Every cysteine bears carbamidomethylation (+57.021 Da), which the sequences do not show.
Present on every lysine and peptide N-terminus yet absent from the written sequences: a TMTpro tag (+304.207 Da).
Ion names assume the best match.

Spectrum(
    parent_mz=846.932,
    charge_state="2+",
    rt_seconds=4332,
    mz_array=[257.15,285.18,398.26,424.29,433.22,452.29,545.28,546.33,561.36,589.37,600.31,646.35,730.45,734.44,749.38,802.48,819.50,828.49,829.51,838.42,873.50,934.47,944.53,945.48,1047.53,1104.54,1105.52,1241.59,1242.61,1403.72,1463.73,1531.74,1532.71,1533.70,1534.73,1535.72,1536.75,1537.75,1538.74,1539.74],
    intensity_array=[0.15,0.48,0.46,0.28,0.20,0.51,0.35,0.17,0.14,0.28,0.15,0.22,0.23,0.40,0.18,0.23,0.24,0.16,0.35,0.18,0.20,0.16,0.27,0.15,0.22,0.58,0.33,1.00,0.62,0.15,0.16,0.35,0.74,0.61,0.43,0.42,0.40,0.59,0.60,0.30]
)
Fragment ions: y4 545.28, y5 +T 646.35, y7 +NL 873.50, y8 +A 944.53, y9 +C 1104.54, y10 +H 1241.59, b1 +F 452.29, b2 +H 589.37, b3 +C 749.38, b5 +AN 934.47, b6 +L 1047.53, b4-H2O 802.48, b9-H2O 1403.72, a1 424.29, a2 561.36, y4 iso1 546.33, y8 iso1 945.48, y9 iso1 1105.52, y10 iso1 1242.61
Ranking: {"FHCANLTSWPR": "99%"}
PTMs: only the fixed ones
Formula: C70[13C]7H114N20[15N]2O19S
Theoretical neutral mass: 1691.8527 Da
Intensity explained: 44%
Backbone bonds with an ion: 7 of 10
From protein: Protein cereblon (CRBN, Q96SW2)

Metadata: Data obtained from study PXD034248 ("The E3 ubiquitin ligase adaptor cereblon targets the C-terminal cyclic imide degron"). The sample was taken from Homo sapiens. Proteins were digested with trypsin. Precursor fragmentation: CID. Fragment tolerance: 0.5 m/z.